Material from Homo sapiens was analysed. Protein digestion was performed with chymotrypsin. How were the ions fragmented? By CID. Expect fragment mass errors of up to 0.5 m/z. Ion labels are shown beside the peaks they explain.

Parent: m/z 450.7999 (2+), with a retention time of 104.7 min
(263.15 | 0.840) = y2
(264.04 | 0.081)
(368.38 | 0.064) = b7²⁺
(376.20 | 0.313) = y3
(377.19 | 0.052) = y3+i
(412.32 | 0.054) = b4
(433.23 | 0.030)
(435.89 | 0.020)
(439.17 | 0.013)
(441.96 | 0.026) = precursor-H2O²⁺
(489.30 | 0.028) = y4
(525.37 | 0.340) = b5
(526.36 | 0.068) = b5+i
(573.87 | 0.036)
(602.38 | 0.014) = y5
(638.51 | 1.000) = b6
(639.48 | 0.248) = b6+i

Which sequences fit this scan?
KVAIIIPF
Chance of being right: 99%

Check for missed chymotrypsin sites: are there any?
No missed sites.